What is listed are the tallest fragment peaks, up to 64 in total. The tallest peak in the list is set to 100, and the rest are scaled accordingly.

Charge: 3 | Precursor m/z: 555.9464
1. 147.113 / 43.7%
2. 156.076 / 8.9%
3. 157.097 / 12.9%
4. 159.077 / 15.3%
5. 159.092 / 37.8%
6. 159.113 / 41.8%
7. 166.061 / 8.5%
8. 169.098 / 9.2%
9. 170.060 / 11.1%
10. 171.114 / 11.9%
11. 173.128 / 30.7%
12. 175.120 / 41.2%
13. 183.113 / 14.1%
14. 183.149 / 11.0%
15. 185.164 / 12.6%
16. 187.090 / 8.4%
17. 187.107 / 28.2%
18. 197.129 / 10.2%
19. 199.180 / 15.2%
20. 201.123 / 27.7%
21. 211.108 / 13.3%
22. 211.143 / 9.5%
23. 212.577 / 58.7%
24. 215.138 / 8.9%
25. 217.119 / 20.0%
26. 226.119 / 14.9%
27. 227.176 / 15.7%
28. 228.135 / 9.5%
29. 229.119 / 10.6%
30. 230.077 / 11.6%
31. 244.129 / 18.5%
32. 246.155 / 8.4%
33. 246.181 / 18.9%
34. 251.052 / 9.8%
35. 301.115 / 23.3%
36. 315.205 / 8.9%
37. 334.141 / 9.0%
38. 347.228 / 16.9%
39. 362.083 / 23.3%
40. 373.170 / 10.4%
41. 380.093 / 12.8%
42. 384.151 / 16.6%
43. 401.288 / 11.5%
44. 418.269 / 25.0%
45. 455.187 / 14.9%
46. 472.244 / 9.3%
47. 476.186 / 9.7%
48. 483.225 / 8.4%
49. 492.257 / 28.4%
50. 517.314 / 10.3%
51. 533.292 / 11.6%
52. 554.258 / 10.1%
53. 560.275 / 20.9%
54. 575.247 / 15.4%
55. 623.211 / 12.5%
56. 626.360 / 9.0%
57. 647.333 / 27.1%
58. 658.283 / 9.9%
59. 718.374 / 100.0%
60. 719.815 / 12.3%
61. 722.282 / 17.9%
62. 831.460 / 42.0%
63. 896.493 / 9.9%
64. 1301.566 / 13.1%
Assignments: y1 147.11 | int. GV 157.10 | a2 159.11 | b2-18 169.10 | b2 187.11 | int. II-28 199.18 | y4-17^2 201.12 | int. VE-18 211.11 | b3-18 226.12 | int. II 227.18 | int. VE 229.12 | int. ND 230.08 | b3 244.13 | y2 246.18 | int. CM[+15.9949] 251.05 | int. AND 301.12 | y3 347.23 | int. ECM[+15.9949]-18 362.08 | int. SGVE 373.17 | int. ECM[+15.9949] 380.09 | y4 418.27 | b5 472.24 | y5 533.29 | b6 575.25 | y6 647.33 | b7-64 658.28 | y7 718.37 | b7 722.28 | y8 831.46 | b13-18 1301.57
Putative IDs:
1) VSGVECM[+15.9949]IIANDATVK | 0.99
PTMs: oxidation on M7
Monoisotopic mass: 1664.8113 Da
Matched intensity: 55%
Bond coverage: 13 of 15
Protein's organism: Homo sapiens
Neutral mass: 1664.817 Da
Order not fixed by the main ion series: V1-S2, V4-E5

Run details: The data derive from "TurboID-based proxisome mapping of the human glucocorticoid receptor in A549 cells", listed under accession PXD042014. Biological source: Homo sapiens. The sample: strain: A549; material: cells; extract: streptavidin pull-down of biotinylated proteins. Enzyme: trypsin. The spectra come from Q Exactive HF, and fragmentation was by HCD.